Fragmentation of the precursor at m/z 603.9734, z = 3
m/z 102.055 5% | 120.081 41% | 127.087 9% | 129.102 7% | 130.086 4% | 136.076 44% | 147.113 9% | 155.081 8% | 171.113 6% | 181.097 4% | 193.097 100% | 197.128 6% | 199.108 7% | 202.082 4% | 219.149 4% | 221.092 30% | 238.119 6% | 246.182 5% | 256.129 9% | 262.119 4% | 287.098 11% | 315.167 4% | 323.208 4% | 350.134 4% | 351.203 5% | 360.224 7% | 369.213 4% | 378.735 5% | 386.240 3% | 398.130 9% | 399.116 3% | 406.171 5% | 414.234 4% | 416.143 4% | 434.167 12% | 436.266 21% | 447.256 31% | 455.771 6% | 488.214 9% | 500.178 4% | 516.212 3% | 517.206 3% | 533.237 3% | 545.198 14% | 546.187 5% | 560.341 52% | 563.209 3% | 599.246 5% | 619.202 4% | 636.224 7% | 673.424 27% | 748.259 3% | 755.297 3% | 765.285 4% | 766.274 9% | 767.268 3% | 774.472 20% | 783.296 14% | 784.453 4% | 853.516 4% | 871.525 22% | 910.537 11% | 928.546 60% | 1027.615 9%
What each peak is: 193.097 = a2 | 928.546 = y9 | 560.341 = y5 | 136.076 = Imm-Y | 120.081 = Imm-F | 447.256 = y4 | 221.092 = b2 | 673.424 = y6 | 871.525 = y8 | 436.266 = y8++ | 774.472 = y7 | 783.296 = b7 | 434.167 = internal N[+0.9840]GNF | 910.537 = y9-H2O | 287.098 = internal N[+0.9840]GN | 256.129 = internal GPT | 1027.615 = y10 | 127.087 = internal GP-CO | 147.113 = y1 | 766.274 = b7-NH3 | 155.081 = internal GP | 360.224 = y3 | 199.108 = internal PT | 636.224 = b6 | 129.102 = y1-H2O | 171.113 = internal PT-CO | 238.119 = internal GPT-H2O | 455.771 = y9-H2O++ | 378.735 = y7-H2O++ | 102.055 = Imm-E | 246.182 = y2 | 765.285 = b7-H2O | 130.086 = y1-NH3 | 202.082 = internal SN | 262.119 = internal NF | 369.213 = internal GPTI | 181.097 = internal PT-H2O | 315.167 = internal ISN | 350.134 = b3 | 853.516 = y8-H2O | 416.143 = internal EN[+0.9840]GN | 414.234 = internal ISNV | 619.202 = b6-NH3 | 755.297 = a7
Possible identities:
1. GYEN[+0.9840]GNFVGPTIISNVK (0.90)
2. GYENGN[+0.9840]FVGPTIISNVK (0.05)
Too few site-determining ions to place the modification firmly.
Modifications: deamidation on N4
Calculated mass: 1808.8945 Da
Error: +2.1 ppm
Explained intensity: 87%
Bond coverage: 13 of 16
Protein match: Methylmalonate-semialdehyde/malonate-semialdehyde dehydrogenase [acylating], mitochondrial (ALDH6A1, Q02252)
Residues: 392-408

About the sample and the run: Sample source (organism): Homo sapiens. The sample: method: Q Exactive, LC-MS/MS. Proteins were subjected to digestion with trypsin. The experiment used HCD for fragmentation.